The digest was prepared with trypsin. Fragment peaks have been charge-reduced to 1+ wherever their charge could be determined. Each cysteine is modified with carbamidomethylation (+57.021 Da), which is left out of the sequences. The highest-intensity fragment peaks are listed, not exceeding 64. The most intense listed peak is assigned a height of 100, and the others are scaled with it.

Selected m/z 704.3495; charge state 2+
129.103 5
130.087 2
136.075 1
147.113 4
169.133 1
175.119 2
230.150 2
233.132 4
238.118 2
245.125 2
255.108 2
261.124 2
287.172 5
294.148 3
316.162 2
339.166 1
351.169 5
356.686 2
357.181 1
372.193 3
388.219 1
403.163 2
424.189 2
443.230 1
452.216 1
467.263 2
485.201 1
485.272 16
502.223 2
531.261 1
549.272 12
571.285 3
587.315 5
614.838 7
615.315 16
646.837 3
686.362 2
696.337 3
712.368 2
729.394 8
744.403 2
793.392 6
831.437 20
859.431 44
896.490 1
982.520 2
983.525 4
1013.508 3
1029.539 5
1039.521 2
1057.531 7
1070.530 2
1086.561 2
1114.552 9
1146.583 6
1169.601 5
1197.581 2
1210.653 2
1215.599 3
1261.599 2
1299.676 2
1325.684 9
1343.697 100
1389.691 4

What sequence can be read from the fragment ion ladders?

The neutral mass of the precursor (m/z 704.3495, 2+) is 1406.684 Da.

y series from the C-terminal end, starting value H2O + H+ (19.018):
y1 147.113: +128.095 = K
y2 294.148: +147.035 = M(+15.99)
y3 351.169: +57.021 = G
y4 452.216: +101.047 = T
y5 549.272: +97.056 = P
y6 696.337: +147.065 = F
y7 793.392: +97.055 = P
From the final y ion to the whole peptide (MH+): 614.30 = residues left unassigned

b ions: N-terminus first, starting mass one proton (1.007):
b ion 502.223: +501.216 = residues left unassigned
b ion 615.315: +113.092 = L/I
b ion 712.368: +97.053 = P
b ion 859.431: +147.063 = F
b ion 1057.531: +198.100 = maybe P + T; order not shown
b ion 1114.552: +57.021 = G
b ion 1261.599: +147.047 = M(+15.99)
Delta mass, final b ion to full peptide (MH+ minus water): 128.08 = K

Reading, N- to C-terminus: [501.216 Da]LPFPTGM[Oxidation]K (unresolved stretches are given as masses). Any L could be I.

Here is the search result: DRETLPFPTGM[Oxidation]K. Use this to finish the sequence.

Gap 501.216 -> DRET (501.218)
The whole peptide comes to 1406.686 Da, against 1406.684 measured.

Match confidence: very high
Annotated peaks:
- 147.113: y1
- 294.148: y2
- 351.169: y3
- 452.216: y4
- 549.272: y5
- 696.337: y6
- 793.392: y7
- 646.837: y11++
- 502.223: b4
- 615.315: b5
- 712.368: b6
- 356.686: b6++
- 859.431: b7
- 1057.531: b9
- 1114.552: b10
- 1261.599: b11
- 129.103: y1-H2O
- 130.087: y1-NH3
- 230.150: y2-CH4SO
- 287.172: y3-CH4SO
- 388.219: y4-CH4SO
- 485.272: y5-CH4SO
- 531.261: y5-H2O
- 729.394: y7-CH4SO
- 614.838: y11-CH4SO++
- 255.108: b2-NH3
- 485.201: b4-NH3
- 1039.521: b9-H2O
- 587.315: a5
- 831.437: a7
- 1029.539: a9
- 1086.561: a10
- 403.163: int(PTGM[Oxidation])
- 443.230: int(PFPT)